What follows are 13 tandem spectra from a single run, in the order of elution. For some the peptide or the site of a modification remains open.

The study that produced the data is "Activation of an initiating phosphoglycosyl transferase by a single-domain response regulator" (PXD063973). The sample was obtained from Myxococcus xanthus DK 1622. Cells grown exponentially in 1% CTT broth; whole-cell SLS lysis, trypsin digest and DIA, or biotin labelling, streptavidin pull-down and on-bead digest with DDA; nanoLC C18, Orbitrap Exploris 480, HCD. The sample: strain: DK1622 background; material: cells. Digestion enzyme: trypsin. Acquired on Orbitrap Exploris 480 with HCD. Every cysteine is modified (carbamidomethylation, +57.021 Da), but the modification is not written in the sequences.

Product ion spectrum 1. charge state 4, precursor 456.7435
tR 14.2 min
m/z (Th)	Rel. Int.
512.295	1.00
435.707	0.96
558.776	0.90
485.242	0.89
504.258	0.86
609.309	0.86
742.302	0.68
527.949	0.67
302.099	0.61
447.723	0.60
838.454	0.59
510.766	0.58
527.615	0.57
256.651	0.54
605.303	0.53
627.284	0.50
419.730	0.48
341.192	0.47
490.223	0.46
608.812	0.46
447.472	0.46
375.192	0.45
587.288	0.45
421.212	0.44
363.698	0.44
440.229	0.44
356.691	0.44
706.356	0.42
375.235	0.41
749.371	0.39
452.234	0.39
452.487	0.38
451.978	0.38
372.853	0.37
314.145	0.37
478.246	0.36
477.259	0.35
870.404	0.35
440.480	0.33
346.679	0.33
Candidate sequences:
  NKPHVN(+0.98)IGTIGHVDHGK (45%)
  N(+0.98)KPHVNIGTIGHVDHGK (40%)
Ion assignments for the first candidate: 527.95 is y(15)+++ | 510.77 is y(10)++ | 341.19 is y(3) | 375.19 is y(7)++ | 749.37 is y(7) | 452.49 is prec-NH3++++ | 477.26 is b(4) | 346.68 is y(6)++

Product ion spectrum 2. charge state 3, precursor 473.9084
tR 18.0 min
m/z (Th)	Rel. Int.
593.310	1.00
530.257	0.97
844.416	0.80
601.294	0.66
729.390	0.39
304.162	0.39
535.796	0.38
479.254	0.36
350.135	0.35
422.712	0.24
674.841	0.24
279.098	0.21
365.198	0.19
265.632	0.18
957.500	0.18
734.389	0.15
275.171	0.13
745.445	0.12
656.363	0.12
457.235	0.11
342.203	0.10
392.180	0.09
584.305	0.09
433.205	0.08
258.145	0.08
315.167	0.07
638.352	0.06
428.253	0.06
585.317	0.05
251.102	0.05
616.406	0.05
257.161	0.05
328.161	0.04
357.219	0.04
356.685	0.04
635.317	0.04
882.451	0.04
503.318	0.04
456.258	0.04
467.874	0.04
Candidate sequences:
  AYDLIDKAPEER (99%)
Modifications: none
Backbone bonds with an ion: 10 of 11
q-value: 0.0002
Ion assignments: 593.31 is y(10)++ | 530.26 is y(4) | 844.42 is y(7) | 601.29 is y(5) | 729.39 is y(6) | 304.16 is y(2) | 535.80 is y(9)++ | 479.25 is y(8)++ | 350.14 is b(3) | 422.71 is y(7)++ | 674.84 is y(11)++ | 279.10 is internal YD | 365.20 is y(6)++ | 265.63 is y(4)++ | 957.50 is y(8) | 342.20 is internal DLI | 392.18 is internal YDL | 584.31 is y(10)-H2O++ | 433.21 is y(3) | 315.17 is internal DKA | 428.25 is internal IDKA | 251.10 is internal YD-CO | 356.69 is y(6)-NH3++

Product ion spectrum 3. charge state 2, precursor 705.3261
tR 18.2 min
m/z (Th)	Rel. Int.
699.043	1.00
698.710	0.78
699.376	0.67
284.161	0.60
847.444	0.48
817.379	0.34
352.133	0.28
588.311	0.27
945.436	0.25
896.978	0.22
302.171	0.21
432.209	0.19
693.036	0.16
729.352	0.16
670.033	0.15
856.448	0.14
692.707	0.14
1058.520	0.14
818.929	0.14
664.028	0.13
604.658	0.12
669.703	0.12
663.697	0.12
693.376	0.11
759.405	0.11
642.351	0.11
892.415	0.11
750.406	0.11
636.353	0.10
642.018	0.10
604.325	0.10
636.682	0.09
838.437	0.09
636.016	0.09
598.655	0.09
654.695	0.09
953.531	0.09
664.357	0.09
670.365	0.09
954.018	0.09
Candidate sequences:
  GFM(+15.99)IQGGDPTGTGR (75%)
Ion assignments: 817.38 is y(9) | 352.13 is b(3) | 588.31 is y(6) | 945.44 is y(10) | 1058.52 is y(11)

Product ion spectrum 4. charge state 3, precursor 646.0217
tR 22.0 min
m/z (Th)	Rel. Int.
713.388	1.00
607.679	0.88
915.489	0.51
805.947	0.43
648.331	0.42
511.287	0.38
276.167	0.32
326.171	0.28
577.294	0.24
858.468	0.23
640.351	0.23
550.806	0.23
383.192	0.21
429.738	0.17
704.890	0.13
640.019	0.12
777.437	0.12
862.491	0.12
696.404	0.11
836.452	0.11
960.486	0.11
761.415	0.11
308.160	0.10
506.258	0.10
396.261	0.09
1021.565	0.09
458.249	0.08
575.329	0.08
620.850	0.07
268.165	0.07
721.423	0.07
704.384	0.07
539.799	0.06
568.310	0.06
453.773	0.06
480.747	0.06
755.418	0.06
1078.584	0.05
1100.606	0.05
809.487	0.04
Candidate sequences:
  DPLGKPLDGKGPIAATETR (99%)
Modifications: none
Backbone bonds with an ion: 14 of 18
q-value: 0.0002
Ion assignments: 713.39 is y(14)++ | 607.68 is y(18)+++ | 915.49 is y(9) | 805.95 is y(16)++ | 648.33 is y(6) | 511.29 is b(5) | 276.17 is y(2) | 326.17 is b(3) | 577.29 is y(5) | 858.47 is y(8) | 640.35 is prec-NH3+++ | 550.81 is y(11)++ | 383.19 is b(4) | 429.74 is y(8)++ | 640.02 is prec-H2O+++ | 777.44 is y(15)++ | 862.49 is y(17)++ | 836.45 is b(8) | 761.42 is y(7) | 308.16 is b(3)-H2O | 506.26 is y(4) | 396.26 is internal PLGK | 1021.57 is b(10) | 458.25 is y(9)++ | 575.33 is y(17)+++ | 268.17 is internal PLG | 721.42 is b(7) | 539.80 is b(11)++ | 568.31 is internal PLDGKG | 1078.58 is b(11) | 1100.61 is y(11)

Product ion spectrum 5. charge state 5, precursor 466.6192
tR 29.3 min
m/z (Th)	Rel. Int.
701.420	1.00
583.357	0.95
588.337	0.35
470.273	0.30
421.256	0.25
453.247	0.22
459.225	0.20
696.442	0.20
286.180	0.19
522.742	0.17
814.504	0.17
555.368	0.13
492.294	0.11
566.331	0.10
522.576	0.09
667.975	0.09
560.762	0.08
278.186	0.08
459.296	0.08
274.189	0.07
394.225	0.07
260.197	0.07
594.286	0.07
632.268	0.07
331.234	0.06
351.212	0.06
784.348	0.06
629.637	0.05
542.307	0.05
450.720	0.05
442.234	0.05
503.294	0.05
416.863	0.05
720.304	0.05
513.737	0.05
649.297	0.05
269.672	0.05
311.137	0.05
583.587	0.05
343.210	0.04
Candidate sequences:
  QAGADAIHPGYGFLSENAAFVR with a calcium ion in place of two protons (+37.947 Da); the site is not settled (40%)
Ion assignments: 421.26 is y(3) | 522.74 is y(9)++ | 492.29 is y(4) | 667.98 is y(18)+++ | 560.76 is b(12)-H2O++ | 274.19 is y(2) | 629.64 is y(17)+++ | 450.72 is b(10)-H2O++ | 513.74 is y(9)-H2O++ | 311.14 is b(4)-NH3

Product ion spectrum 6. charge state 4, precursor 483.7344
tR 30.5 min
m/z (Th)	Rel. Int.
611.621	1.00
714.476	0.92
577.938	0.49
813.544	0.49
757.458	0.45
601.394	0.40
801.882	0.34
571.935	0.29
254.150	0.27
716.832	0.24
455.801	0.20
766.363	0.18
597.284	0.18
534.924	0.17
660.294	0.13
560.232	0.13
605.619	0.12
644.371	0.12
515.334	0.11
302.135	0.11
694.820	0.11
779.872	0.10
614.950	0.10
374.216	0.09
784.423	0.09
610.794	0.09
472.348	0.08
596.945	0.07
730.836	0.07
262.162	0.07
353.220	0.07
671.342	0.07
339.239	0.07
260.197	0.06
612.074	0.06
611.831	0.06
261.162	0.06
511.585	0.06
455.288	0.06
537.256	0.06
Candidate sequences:
  VTEAVITVPAYFNDAQR plus a calcium ion in place of two protons (+37.947 Da), site not determined (40%)
Ion assignments: 801.88 is y(14)++ | 716.83 is y(12)++ | 766.36 is y(13)++ | 660.29 is y(11)++ | 560.23 is y(9)++ | 374.22 is y(3)

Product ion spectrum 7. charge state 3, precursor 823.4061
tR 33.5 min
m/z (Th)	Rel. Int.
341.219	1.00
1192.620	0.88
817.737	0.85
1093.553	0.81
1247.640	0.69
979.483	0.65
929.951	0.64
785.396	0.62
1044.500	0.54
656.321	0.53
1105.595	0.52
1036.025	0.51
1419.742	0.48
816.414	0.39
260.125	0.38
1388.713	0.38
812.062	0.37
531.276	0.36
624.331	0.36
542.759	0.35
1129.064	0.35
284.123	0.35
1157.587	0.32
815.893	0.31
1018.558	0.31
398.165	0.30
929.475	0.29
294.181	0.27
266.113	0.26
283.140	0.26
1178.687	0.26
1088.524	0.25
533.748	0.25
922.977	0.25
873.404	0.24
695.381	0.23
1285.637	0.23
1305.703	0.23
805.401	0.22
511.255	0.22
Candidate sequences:
  NPADLVIDHSVQIDSFATSAAFK plus a sodium ion in place of a proton (+21.982 Da), site not determined (90%)
Ion assignments: 341.22 is internal VQI | 817.74 is prec-NH3+++ | 1093.55 is y(20)++ | 979.48 is y(18)++ | 929.95 is y(17)++ | 785.40 is y(22)+++ | 1044.50 is y(10) | 656.32 is b(12)++ | 1036.03 is y(19)++ | 260.13 is internal ATS | 624.33 is y(6) | 542.76 is b(10)++ | 1129.06 is y(21)++ | 284.12 is internal PAD | 1157.59 is y(11) | 398.17 is b(4) | 929.48 is y(9) | 294.18 is y(2) | 266.11 is b(3)-NH3 | 283.14 is b(3) | 533.75 is b(10)-H2O++ | 873.40 is y(16)++ | 695.38 is y(7) | 1285.64 is y(12) | 511.26 is b(5)

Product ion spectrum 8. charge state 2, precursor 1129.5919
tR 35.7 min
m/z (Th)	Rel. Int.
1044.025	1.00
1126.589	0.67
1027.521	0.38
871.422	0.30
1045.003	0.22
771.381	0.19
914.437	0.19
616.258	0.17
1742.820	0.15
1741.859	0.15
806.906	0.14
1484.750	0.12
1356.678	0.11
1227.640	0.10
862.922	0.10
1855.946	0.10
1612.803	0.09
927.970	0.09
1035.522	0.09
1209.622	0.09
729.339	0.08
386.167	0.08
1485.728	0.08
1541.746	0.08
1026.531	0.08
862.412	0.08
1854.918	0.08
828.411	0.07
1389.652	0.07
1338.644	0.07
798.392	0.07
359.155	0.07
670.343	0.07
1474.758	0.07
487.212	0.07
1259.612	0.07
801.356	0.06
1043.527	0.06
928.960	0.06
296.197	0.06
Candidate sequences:
  SAQFEHTLLVTEQGAEILTVA via the M+1 peak (99%)
Modifications: none
Backbone bonds with an ion: 11 of 20
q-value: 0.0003
Ion assignments: 1126.59 is b(10) | 1027.52 is b(9) | 871.42 is b(16)++ | 771.38 is b(14)++ | 914.44 is b(8) | 1741.86 is b(16) | 806.91 is b(15)++ | 1484.75 is b(13) | 1356.68 is b(12) | 1227.64 is b(11) | 862.92 is b(16)-NH3++ | 1612.80 is b(15) | 927.97 is b(17)++ | 1209.62 is b(11)-H2O | 386.17 is internal EQGA | 1541.75 is b(14) | 1026.53 is b(19)-NH3++ | 862.41 is b(16)-H2O++ | 1854.92 is b(17) | 1338.64 is b(12)-H2O | 798.39 is b(15)-NH3++ | 359.16 is internal TEQ | 670.34 is b(12)-NH3++ | 801.36 is b(7)

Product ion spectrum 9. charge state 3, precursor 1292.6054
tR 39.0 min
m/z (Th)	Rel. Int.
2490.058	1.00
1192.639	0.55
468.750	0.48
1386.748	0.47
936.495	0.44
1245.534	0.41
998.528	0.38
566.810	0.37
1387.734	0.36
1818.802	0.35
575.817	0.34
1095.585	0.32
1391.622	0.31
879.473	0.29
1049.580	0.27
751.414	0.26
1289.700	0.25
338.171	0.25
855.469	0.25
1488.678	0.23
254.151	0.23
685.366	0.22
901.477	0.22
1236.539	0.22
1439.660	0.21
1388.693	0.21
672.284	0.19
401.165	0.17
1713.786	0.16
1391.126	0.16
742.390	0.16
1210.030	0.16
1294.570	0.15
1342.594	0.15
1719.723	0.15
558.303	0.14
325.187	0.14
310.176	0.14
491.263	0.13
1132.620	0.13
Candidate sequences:
  GLDDIEMDDVDMDRVVGLDGEEAPPPPPPPAQGITAF (90%)
Modifications: none
Backbone bonds with an ion: 11 of 36
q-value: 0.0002
Ion assignments: 2490.06 is b(23) | 1192.64 is y(12) | 1386.75 is y(14) | 1245.53 is b(23)++ | 998.53 is y(10) | 1818.80 is b(16) | 1095.59 is y(11) | 1391.62 is b(26)++ M+1 | 1289.70 is y(13) | 338.17 is y(3) | 901.48 is y(9) | 1236.54 is b(23)-H2O++ | 1439.66 is b(27)++ | 401.17 is b(4) | 1391.13 is b(26)++ | 1210.03 is b(22)++ | 1342.59 is b(25)++ | 1719.72 is b(15) | 491.26 is internal PPPAQ

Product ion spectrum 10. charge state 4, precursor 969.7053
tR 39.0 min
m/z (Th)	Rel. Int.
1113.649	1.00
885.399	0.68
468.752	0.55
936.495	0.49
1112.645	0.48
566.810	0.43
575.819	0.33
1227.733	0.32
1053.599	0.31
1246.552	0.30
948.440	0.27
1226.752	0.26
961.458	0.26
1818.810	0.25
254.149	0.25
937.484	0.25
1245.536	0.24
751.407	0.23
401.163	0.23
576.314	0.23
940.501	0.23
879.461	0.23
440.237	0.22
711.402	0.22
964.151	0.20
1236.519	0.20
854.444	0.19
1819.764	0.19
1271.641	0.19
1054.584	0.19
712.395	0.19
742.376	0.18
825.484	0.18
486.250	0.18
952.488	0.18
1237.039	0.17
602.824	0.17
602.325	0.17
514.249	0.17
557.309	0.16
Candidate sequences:
  GLDDIEMDDVDMDRVVGLDGEEAPPPPPPPAQGITAF (60%)
Ion assignments: 1818.81 is b(16) | 1245.54 is b(23)++ | 401.16 is b(4) | 1236.52 is b(23)-H2O++ | 1237.04 is b(23)-NH3++ | 514.25 is b(5)

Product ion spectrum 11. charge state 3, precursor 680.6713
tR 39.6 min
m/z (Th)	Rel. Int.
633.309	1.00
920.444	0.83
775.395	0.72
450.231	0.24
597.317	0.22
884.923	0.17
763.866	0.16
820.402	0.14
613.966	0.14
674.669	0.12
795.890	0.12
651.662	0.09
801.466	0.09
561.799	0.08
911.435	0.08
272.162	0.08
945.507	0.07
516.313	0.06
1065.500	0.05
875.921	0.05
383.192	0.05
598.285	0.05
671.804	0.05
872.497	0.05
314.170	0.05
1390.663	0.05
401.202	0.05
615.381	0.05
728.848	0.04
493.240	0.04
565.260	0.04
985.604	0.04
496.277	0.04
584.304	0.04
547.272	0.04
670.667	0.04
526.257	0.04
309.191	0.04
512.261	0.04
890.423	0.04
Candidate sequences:
  SIAELAIFPAVDPLDSTSR, carrying a calcium ion in place of two protons (+37.947 Da) at an undetermined site (40%)
Ion assignments: 920.44 is y(17)++ | 775.40 is y(7) | 450.23 is y(4) | 884.92 is y(16)++ | 763.87 is y(14)++ | 820.40 is y(15)++ | 613.97 is y(17)+++ | 674.67 is prec-H2O+++ | 651.66 is y(18)+++ | 911.44 is y(17)-H2O++ | 272.16 is b(3) | 875.92 is y(16)-H2O++ | 383.19 is b(4)-H2O | 671.80 is y(12)++ | 314.17 is internal IAE | 401.20 is b(4) | 565.26 is y(5) | 496.28 is b(5)-H2O

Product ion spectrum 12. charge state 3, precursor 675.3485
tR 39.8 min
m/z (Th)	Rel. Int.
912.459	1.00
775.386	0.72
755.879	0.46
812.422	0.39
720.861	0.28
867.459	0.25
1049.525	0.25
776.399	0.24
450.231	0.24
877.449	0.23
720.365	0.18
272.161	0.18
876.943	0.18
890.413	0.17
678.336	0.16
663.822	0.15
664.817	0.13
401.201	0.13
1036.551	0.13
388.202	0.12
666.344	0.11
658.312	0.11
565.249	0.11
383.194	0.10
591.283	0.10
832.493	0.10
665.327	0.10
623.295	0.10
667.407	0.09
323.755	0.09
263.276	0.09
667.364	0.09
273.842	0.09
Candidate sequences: unknown

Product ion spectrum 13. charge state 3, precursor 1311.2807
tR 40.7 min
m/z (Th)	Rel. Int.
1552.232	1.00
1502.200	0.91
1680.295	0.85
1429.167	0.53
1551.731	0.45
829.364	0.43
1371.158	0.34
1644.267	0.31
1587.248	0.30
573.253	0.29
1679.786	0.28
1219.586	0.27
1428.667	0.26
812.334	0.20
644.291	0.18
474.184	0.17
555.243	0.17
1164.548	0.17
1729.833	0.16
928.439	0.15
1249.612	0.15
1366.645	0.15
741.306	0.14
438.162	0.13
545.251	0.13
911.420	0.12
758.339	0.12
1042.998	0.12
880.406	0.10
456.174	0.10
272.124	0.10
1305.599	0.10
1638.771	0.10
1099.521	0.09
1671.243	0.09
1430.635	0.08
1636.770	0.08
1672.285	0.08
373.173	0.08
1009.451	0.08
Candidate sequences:
  AEASDVANAVFDGADAVMLSGETASGKFPIESVQMMER via the M+1 peak (90%)
Modifications: none
Backbone bonds with an ion: 16 of 37
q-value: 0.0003
Ion assignments: 1552.23 is y(29)++ M+1 | 1502.20 is y(28)++ | 1680.30 is y(32)++ M+1 | 1429.17 is y(27)++ M+1 | 1551.73 is y(29)++ | 829.36 is b(9) | 1371.16 is y(26)++ | 1644.27 is y(31)++ | 1587.25 is y(30)++ | 573.25 is b(6) | 1679.79 is y(32)++ | 1219.59 is y(10) | 1428.67 is y(27)++ | 812.33 is b(9)-NH3 | 644.29 is b(7) | 474.18 is b(5) | 555.24 is b(6)-H2O | 1164.55 is y(21)++ | 928.44 is b(10) | 1249.61 is y(23)++ | 1366.65 is y(11) | 741.31 is b(8)-NH3 | 911.42 is b(10)-NH3 | 758.34 is b(8) | 880.41 is y(7) | 456.17 is b(5)-H2O | 272.12 is b(3) | 1638.77 is y(14) | 373.17 is internal ASDV | 1009.45 is y(8)